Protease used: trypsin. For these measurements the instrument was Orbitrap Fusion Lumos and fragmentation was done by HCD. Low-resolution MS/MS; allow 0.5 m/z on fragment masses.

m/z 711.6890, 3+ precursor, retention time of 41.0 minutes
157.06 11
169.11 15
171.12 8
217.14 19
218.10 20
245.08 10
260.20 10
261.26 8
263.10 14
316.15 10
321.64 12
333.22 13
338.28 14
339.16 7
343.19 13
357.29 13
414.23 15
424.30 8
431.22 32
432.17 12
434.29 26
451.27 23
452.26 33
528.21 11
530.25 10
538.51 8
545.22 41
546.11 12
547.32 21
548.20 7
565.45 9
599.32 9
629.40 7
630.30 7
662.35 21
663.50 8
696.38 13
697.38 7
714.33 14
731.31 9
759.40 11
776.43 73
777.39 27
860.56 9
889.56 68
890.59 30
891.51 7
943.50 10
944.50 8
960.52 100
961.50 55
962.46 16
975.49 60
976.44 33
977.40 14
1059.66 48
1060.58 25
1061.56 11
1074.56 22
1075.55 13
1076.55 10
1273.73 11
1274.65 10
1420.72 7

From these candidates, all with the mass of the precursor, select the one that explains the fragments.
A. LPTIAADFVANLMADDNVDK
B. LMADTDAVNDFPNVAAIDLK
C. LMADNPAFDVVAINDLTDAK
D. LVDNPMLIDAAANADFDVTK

C; LMADNPAFDVVAINDLTDAK. Matches among the b and y ions: 2 for A, 6 for B, 21 for C and 1 for D.

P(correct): 0.99
Fragment annotation: {"a2": 217.14, "y2": 218.10, "b2": 245.08, "b3 or y3-NH3": 316.15, "y3": 333.22, "b4": 431.22, "b4+i": 432.17, "y4": 434.29, "b5-NH3": 528.21, "y10(2+) or y5-NH3": 530.25, "b5": 545.22, "b5+i": 546.11, "y5": 547.32, "y5+i": 548.20, "y6": 662.35, "y6+i": 663.50, "b7-NH3": 696.38, "b7-NH3+i": 697.38, "y7-NH3": 759.40, "y7": 776.43, "y7+i": 777.39, "b8": 860.56, "y8": 889.56, "y8+i": 890.59, "y9-NH3": 943.50, "y9": 960.52, "y9+i": 961.50, "b9": 975.49, "b9+i": 976.44, "y10": 1059.66, "y10+i": 1060.58, "b10": 1074.56, "b10+i": 1075.55, "y12": 1273.73, "y12+i": 1274.65, "y13": 1420.72}